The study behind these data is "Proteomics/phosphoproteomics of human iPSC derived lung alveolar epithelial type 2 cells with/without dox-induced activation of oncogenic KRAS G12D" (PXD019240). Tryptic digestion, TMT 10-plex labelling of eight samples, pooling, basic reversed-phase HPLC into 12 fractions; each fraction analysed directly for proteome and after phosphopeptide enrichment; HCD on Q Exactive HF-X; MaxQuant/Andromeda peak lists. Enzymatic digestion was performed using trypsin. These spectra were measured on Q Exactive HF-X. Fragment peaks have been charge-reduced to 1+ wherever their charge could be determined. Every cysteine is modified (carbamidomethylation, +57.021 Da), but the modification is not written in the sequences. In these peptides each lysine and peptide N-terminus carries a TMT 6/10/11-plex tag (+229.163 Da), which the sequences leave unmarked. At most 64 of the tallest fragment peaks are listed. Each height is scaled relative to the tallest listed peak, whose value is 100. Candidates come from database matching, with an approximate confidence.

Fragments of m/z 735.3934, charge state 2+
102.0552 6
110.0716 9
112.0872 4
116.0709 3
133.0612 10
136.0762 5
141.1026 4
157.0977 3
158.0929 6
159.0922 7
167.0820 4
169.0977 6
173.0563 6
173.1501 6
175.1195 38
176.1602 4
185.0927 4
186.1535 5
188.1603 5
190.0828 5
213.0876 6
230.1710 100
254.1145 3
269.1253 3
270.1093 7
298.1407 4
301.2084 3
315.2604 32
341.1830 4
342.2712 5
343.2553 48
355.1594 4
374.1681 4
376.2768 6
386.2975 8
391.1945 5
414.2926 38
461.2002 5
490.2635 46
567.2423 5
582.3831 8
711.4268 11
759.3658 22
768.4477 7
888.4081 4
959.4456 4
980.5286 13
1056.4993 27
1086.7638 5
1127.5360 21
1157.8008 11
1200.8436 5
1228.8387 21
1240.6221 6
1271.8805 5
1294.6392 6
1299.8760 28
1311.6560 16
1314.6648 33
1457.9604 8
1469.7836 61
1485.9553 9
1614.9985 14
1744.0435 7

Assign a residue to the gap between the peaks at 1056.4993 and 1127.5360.
A difference of 71.0367 is observed; it matches alanine (A), residue mass 71.0371.

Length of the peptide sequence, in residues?
The peptide is 12 residues long.

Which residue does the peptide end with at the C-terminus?
R, that is, arginine.

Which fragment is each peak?
175.12	y1
391.19	y3
490.26	y4
759.37	y7
888.41	y8
959.45	y9
1056.50	y10
1127.54	y11
343.26	b1
414.29	b2
582.38	b4
711.43	b5
768.45	b6
980.53	b8
158.09	y1-NH3
374.17	y3-NH3
315.26	a1
386.30	a2
1469.78	parent
141.10	internal AP-CO
169.10	internal AP
185.09	internal PD-CO
213.09	internal PD
270.11	internal GPD
298.14	internal PAE
355.16	internal PAEG
567.24	internal PAEGPD
102.06	imm. E
112.09	imm. R-NH3
230.17	cleaved tag

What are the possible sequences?
#1 IAPAEGPDVSER: 99%

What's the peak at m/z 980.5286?
The identity of the m/z 980.5286 peak is b8: the first 8 residues (IAPAEGPD), charge 1+.

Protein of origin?
Insulin-like growth factor 2 mRNA-binding protein 2 (IGF2BP2, Q9Y6M1), residues 463 to 474.

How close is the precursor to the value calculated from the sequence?
m/z (calc) = 735.3935; error = -0.1 ppm.

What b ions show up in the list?
b1, b2, b4, b5, b6 and b8.